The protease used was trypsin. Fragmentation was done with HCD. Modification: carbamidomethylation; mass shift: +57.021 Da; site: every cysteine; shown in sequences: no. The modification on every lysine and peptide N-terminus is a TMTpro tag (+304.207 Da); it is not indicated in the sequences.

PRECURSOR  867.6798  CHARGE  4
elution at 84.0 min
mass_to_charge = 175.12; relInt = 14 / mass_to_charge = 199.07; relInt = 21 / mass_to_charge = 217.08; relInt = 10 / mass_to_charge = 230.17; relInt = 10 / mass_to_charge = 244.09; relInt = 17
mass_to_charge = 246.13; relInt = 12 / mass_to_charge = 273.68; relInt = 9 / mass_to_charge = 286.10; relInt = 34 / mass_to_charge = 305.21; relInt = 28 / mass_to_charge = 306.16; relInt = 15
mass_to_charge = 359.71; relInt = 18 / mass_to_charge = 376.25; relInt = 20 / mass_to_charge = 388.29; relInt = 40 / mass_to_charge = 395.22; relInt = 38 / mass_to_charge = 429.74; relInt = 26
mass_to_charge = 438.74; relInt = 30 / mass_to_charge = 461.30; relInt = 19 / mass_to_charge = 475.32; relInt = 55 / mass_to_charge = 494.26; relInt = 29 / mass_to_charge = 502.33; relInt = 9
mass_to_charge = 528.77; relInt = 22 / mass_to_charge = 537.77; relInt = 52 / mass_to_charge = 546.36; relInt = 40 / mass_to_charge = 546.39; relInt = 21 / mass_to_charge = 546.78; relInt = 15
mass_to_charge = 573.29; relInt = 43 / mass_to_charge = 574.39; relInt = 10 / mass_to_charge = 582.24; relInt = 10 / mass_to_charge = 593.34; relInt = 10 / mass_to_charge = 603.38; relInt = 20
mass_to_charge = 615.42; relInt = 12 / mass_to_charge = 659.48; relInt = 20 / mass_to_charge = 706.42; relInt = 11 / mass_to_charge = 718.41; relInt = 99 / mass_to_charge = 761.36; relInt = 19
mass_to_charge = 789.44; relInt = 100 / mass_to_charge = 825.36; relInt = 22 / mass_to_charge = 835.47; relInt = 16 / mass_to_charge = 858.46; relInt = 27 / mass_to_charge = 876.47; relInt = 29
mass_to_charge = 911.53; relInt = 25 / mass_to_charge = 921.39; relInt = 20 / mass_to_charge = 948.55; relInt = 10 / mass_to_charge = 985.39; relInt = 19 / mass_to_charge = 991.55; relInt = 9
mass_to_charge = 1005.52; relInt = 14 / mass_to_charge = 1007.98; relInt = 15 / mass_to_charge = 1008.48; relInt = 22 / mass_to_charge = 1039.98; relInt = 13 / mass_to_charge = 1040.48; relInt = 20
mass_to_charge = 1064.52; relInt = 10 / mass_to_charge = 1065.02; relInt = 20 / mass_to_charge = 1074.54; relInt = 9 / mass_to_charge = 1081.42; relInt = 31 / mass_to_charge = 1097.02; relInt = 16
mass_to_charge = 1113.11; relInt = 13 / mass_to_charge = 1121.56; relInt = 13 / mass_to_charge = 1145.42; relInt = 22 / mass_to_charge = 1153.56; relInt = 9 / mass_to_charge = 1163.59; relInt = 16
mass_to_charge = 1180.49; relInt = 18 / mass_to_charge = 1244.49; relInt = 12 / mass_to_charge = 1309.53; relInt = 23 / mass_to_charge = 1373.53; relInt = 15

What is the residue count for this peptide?
It has 26 residues.

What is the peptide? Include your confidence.
1) AVAGDASESALLKCIEVCCGSVM[Oxidation]EMR, 90%
2) AVAGDASESALLKCIEVCCGSVMEM[Oxidation]R, 10%
Positional isomers that this scan does not fully resolve.

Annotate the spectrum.
* 175.12 = y1
* 306.16 = y2
* 582.24 = y4
* 825.36 = y7
* 985.39 = y8
* 1145.42 = y9
* 1244.49 = y10
* 1373.53 = y11
* 1039.98 = y14++
* 376.25 = b1
* 475.32 = b2
* 546.36 = b3
* 603.38 = b4
* 718.41 = b5
* 789.44 = b6
* 876.47 = b7
* 1005.52 = b8
* 1163.59 = b10
* 911.53 = b13++
* 991.55 = b14++
* 761.36 = y7-CH4SO
* 921.39 = y8-CH4SO
* 1081.42 = y9-CH4SO
* 1180.49 = y10-CH4SO
* 1309.53 = y11-CH4SO
* 1007.98 = y14-CH4SO++
* 858.46 = b7-H2O
* 1074.54 = b9-H2O
* 199.07 = internal SE-H2O
* 217.08 = internal SE
* 244.09 = internal AGD
* 546.39 = internal LK
* 593.34 = internal KC
* 659.48 = internal LLK
* 706.42 = internal LKC
* 835.47 = internal KCIE
* 305.21 = tag ion
* 1008.48 = y14-CH4SO++ isotope
* 1040.48 = y14++ isotope

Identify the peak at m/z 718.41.
The peak at m/z 718.41 belongs to b5, i.e. the first 5 residues (AVAGD), charge 1+.

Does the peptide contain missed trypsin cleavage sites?
1, after K13.

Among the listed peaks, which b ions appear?
b1, b2, b3, b4, b5, b6, b7, b8, b10, b13 and b14.

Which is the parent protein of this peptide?
Sodium/potassium-transporting ATPase subunit alpha-1 (Atp1a1, Q8VDN2, Mus musculus), residues 446 to 471.